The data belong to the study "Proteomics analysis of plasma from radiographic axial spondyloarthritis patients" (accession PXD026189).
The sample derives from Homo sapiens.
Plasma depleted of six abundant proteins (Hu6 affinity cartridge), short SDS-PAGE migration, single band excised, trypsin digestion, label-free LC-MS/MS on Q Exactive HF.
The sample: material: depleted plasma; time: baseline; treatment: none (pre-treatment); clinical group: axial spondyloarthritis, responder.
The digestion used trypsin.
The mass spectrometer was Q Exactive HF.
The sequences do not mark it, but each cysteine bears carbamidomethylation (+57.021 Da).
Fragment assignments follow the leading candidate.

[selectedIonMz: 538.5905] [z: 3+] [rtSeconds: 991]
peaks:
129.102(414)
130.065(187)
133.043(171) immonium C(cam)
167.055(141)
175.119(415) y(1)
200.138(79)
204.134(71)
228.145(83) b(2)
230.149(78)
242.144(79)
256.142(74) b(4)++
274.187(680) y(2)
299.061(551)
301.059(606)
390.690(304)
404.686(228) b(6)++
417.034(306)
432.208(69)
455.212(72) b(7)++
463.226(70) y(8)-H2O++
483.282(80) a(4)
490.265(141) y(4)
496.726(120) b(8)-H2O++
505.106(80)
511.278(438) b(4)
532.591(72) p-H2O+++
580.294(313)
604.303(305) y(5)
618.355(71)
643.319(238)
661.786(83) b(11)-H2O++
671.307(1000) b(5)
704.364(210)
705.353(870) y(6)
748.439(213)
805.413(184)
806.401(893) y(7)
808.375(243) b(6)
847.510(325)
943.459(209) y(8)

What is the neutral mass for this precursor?
(m/z − 1.00728) × 3 = 1612.750 Da.

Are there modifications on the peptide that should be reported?
Yes, the peptide carries deamidation on Q11.

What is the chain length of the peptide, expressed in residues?
13 residues long.

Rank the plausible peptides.
RAPWCHTTNSQ(deam)VR
How sure: high

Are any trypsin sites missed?
Yes, 1; the enzyme did not cut after R1.

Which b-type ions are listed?
b2, b4, b5, b6 and b7.

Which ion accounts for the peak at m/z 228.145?
At m/z 228.145: b(2), corresponding to the first 2 residues (RA), charge 1+.

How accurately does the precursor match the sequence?
The theoretical value, m/z 538.5916, yields a relative error of -2.0 ppm.